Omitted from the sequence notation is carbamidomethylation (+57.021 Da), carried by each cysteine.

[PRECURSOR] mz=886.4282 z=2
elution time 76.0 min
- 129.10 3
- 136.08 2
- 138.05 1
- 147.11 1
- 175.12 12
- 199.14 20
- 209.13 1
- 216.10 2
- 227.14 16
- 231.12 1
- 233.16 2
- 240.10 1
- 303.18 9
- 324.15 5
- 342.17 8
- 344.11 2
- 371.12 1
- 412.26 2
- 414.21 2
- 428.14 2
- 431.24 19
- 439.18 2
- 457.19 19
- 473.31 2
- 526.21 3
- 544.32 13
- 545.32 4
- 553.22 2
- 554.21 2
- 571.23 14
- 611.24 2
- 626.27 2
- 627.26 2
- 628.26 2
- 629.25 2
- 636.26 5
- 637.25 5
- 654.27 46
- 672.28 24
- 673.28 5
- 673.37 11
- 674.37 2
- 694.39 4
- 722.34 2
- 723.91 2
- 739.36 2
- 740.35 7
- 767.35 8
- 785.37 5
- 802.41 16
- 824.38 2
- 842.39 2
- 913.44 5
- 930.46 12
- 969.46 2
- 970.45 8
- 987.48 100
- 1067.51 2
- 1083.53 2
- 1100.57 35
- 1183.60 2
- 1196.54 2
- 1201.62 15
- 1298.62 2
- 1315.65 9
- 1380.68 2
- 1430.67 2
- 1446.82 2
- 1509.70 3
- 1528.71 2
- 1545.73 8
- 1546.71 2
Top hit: [+26.0157]-LSDDNTIGQEEIQQR [likely]
Neutral mass: 1770.842 Da
Matched peaks: {"y1": 175.12, "y2": 303.18, "y3": 431.24, "y4": 544.32, "y6": 802.41, "y7": 930.46, "y8": 987.48, "y9": 1100.57, "y10": 1201.62, "y11": 1315.65, "y12": 1430.67, "y13": 1545.73, "b2": 227.14, "b3": 342.17, "b4": 457.19, "b5": 571.23, "b6": 672.28, "b7": 785.37, "b8": 842.39, "b9": 970.45, "y3-NH3": 414.21, "y7-NH3": 913.44, "y9-NH3": 1083.53, "y10-H2O": 1183.60, "y11-NH3": 1298.62, "b2-H2O": 209.13, "b3-H2O": 324.15, "b4-H2O": 439.18, "b5-H2O": 553.22, "b5-NH3": 554.21, "b6-H2O": 654.27, "b7-H2O": 767.35, "b8-H2O": 824.38, "a2": 199.14, "int NT": 216.10}

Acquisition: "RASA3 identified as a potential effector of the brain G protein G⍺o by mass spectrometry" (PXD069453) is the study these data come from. In terms of species, the sample is from Mus musculus. Sample conditions: material: whole brain lysate immunoprecipitate; treatment: anti-Gαo IP, GDP; dose: 100 µM nucleotide; extract: gel plug in-gel tryptic digest. Proteins were digested with trypsin. Analysis was carried out on Q Exactive Plus.